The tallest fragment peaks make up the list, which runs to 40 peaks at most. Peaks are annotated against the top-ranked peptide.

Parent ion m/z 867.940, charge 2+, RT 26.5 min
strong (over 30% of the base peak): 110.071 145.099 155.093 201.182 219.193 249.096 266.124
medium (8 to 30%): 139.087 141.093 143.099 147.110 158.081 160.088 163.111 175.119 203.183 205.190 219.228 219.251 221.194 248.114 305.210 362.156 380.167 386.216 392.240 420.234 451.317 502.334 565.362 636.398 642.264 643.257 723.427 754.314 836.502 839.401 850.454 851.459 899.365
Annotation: 451.317 y1, 565.362 y2, 636.398 y3, 723.427 y4, 836.502 y5, 266.124 b2, 380.167 b3, 642.264 b5, 899.365 b7, 248.114 b2-H2O, 249.096 b2-NH3, 362.156 b3-H2O, 110.071 Imm-H, 305.210 cleaved tag
Plausible peptides:
1) HQNFDQELSANK(itraq8) - firm
Modifications: an iTRAQ 8-plex tag on K12
Elemental formula: C67[13C]7H115N22[15N]O25
Calculated monoisotopic mass: 1733.8640 Da
Intensity explained: 41%
Bonds covered: 8 of 11
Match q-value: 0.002
Source protein: Spectrin alpha chain (C7M84_018870, A0A3R7LUE4)
Species: Penaeus vannamei
Order not fixed by the main ion series: H1-Q2, F4-D5, Q6-E7

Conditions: The sample was sourced from Penaeus vannamei. Experimental condition: material: hepatopancreas; treatment: white spot syndrome virus infection; time: 12 h post infection. Protease: trypsin. Acquired on Q Exactive HF.